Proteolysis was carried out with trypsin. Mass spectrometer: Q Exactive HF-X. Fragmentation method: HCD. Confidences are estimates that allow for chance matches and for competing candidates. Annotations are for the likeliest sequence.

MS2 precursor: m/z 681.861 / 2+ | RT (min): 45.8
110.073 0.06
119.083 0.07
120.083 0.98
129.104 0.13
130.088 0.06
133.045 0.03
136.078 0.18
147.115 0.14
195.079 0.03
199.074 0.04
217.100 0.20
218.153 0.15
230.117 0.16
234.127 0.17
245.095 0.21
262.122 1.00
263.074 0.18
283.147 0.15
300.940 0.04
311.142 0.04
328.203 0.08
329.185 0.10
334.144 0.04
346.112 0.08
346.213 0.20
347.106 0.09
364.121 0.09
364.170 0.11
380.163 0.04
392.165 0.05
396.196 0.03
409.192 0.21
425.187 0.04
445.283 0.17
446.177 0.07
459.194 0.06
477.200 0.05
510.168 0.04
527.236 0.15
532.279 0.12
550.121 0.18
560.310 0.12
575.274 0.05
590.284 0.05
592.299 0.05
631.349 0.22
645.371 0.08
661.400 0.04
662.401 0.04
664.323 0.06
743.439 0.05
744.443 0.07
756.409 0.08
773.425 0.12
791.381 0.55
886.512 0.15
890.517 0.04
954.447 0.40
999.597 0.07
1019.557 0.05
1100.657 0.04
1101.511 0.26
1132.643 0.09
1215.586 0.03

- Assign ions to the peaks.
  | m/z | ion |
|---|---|
| 147.115 | y1 |
| 218.153 | y2 |
| 346.213 | y3 |
| 532.279 | y5 |
| 645.371 | y6 |
| 773.425 | y7 |
| 886.512 | y8 |
| 999.597 | y9 |
| 263.074 | b2 |
| 364.121 | b3 |
| 129.104 | y1-H2O |
| 130.088 | y1-NH3 |
| 328.203 | y3-H2O |
| 329.185 | y3-NH3 |
| 199.074 | b2-CH4SO |
| 346.112 | b3-H2O |
| 459.194 | b4-H2O |

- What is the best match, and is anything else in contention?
  M[Oxidation]DTLIQLGEQAK
Estimated probability: 99%
Apparently also in the isolation window: FNFYC[Carbamidomethyl]ADVQAK, 2+, precursor 681.82. Ions: b2 262.122, b3 409.192, y4 445.283, y5 560.310, y6 631.349, y7 791.381, y8 954.447, y9 1101.511